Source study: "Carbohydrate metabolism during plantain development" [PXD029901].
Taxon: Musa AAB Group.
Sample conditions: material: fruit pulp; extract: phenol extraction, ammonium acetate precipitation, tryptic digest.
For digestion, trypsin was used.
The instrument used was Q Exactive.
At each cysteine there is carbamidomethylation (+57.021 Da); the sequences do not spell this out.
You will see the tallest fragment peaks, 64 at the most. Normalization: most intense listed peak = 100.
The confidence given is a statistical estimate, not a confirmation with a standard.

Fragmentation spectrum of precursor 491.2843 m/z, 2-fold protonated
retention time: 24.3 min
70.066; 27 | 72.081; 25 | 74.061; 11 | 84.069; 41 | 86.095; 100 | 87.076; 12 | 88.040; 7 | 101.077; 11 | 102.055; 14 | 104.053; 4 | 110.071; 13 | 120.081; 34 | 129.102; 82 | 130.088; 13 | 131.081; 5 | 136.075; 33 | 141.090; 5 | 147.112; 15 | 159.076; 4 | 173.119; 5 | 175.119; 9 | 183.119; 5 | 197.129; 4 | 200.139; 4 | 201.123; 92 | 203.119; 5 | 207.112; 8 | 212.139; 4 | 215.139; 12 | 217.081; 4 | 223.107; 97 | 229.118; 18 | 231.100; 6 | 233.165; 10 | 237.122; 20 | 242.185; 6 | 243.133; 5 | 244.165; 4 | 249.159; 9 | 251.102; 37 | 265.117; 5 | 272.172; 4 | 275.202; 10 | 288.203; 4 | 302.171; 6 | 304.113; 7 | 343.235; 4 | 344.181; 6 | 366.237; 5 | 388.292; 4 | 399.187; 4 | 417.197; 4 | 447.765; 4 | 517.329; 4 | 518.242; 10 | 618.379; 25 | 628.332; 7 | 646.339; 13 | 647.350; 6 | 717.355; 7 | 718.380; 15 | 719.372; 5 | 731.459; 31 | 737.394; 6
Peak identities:
* 147.112 = y1
* 275.202 = y2
* 388.292 = y3
* 517.329 = y4
* 618.379 = y5
* 731.459 = y6
* 366.237 = y6^2+
* 447.765 = y7^2+
* 251.102 = b2
* 129.102 = y1-H2O
* 130.088 = y1-NH3
* 223.107 = a2
* 344.181 = ITE internal
* 74.061 = immonium T
* 86.095 = immonium L/I
* 102.055 = immonium E
* 136.075 = immonium Y
Hits:
* SYITELKK (confident)
PTMs: none
Molecular formula: C45H76N10O14
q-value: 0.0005
Observed mass: 980.554 Da